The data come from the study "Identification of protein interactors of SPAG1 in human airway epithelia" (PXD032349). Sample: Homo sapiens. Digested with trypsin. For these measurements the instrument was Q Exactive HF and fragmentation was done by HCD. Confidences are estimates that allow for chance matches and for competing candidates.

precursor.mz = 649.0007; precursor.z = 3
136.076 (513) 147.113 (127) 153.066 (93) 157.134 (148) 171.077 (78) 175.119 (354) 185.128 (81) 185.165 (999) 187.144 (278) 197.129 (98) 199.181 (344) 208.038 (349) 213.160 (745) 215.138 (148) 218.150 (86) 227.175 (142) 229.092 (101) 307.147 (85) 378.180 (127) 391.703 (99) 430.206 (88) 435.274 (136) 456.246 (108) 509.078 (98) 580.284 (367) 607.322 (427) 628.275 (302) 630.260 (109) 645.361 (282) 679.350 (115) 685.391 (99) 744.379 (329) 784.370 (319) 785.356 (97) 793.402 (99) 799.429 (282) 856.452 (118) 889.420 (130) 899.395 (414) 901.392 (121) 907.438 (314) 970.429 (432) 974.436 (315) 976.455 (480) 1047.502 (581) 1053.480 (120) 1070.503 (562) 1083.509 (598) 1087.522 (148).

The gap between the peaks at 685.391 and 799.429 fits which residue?
The difference is 114.038, which corresponds to asparagine (N), residue mass 114.043.

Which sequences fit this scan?
  TKDLLNNVASDEANLEAK: confident

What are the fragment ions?
147.113 (y1); 218.150 (y2); 391.703 (b7-NH3(2+)); 645.361 (y6); 685.391 (b6); 744.379 (y14(2+)); 799.429 (b7); 889.420 (y8); 976.455 (y9); 1047.502 (y10)